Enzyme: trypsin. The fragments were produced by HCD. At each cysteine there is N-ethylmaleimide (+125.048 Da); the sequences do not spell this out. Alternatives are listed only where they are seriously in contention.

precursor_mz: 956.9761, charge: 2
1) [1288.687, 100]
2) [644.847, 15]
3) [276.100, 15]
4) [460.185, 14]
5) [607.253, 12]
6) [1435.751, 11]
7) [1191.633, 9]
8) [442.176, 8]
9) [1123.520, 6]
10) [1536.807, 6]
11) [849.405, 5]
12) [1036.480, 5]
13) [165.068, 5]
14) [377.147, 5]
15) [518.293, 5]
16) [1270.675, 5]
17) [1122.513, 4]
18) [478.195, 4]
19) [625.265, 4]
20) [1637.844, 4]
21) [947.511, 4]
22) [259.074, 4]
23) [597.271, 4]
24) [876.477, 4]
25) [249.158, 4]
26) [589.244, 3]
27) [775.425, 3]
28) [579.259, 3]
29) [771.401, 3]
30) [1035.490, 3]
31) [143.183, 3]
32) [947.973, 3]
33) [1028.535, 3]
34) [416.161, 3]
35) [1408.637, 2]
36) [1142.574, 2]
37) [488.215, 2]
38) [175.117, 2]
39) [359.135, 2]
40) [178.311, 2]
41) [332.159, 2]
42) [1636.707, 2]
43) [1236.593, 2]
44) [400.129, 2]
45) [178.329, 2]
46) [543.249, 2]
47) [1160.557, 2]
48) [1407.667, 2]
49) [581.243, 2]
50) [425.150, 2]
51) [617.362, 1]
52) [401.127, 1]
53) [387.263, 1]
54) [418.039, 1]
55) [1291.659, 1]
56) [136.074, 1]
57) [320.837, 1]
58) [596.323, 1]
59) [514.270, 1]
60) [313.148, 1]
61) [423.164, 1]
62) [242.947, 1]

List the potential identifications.
M[+15.9949]QTTFPPFATSAVSGLNK (confidence 99%)

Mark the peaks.
y5 518.29, y6 617.36, y8 775.43, y9 876.48, y10 947.51, y12 1191.63, y12++ 596.32, y13 1288.69, y13++ 644.85, y14 1435.75, y15 1536.81, y16 1637.84, b2 276.10, b3 377.15, b4 478.20, b5 625.27, y13-H2O 1270.68, b2-NH3 259.07, b3-CH4SO 313.15, b3-H2O 359.14, b4-H2O 460.19, b5-H2O 607.25, a5 597.27, precursor-H2O++ 947.97